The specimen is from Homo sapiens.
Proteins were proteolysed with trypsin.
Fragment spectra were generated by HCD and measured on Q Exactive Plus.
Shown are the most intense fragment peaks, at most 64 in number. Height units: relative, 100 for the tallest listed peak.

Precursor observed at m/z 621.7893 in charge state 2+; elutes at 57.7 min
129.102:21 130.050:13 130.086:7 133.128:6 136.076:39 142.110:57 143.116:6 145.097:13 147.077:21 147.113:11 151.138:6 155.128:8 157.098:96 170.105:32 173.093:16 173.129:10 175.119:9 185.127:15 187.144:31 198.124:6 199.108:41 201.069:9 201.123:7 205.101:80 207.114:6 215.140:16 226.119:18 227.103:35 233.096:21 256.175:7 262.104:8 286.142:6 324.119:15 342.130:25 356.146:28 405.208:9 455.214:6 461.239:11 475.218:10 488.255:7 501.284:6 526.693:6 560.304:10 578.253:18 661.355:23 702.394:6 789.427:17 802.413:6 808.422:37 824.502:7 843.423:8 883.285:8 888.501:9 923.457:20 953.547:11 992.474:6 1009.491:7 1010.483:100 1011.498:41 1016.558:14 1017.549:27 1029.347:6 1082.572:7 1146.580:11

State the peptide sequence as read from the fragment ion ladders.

The neutral mass calculated from the precursor m/z 621.7893 and charge 2+ is 1241.564 Da.

We read the y series from the C-terminus, starting from water plus a proton (19.018):
y1 185.127: +166.109 = R(+10.01)
y3 461.239: +276.112 = perhaps E + F (order unknown)
y4 560.304: +99.065 = V
y5 661.355: +101.051 = T
y6 808.422: +147.067 = F
y7 923.457: +115.035 = D
y8 1010.483: +87.026 = S
From: last y ion; to: whole peptide (MH+); difference: 232.09 = perhaps M + T (order unknown)

These singly charged ions give only part of the sequence: [232.09 Da]SDFTV[276.112 Da]R(+10).

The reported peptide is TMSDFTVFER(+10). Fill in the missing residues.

232.09 = TM (calculated 232.088)
276.112 = FE (calculated 276.111)
Total: 1241.563 Da calculated, 1241.564 Da from the precursor.

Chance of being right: 0.99
Assignments:
185.127  y1 +R(+10)
461.239  y3 +FE
560.304  y4 +V
661.355  y5 +T
808.422  y6 +F
923.457  y7 +D
1010.483  y8 +S
233.096  b2 +TM
992.474  y8-H2O
205.101  a2